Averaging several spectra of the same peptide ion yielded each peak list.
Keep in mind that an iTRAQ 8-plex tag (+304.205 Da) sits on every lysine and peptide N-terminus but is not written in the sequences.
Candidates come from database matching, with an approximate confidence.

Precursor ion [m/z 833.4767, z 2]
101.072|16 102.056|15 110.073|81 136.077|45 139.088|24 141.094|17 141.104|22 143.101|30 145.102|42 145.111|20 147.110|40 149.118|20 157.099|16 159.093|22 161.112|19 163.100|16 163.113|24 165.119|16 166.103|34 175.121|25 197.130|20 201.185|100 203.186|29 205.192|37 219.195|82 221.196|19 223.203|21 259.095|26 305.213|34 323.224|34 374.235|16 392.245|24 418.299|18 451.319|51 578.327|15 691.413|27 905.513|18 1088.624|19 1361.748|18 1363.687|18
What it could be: {"SWLVDYFK": "confident"}
Chemical formula: C67[13C]14H120N16[15N]2O19
Calculated monoisotopic mass: 1664.9388 Da
Matched intensity: 22%
Bond coverage: 5 of 7
Order taken from the database: V4-D5, Y6-F7
Peaks accounted for:
m/z 136.077: imm. Y
m/z 159.093: imm. W
m/z 305.213: tag ion
m/z 392.245: b1
m/z 451.319: y1
m/z 578.327: b2
m/z 691.413: b3
m/z 905.513: b5
m/z 1088.624: y6

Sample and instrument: Taxonomy: Escherichia coli. Method used for fragmentation: HCD.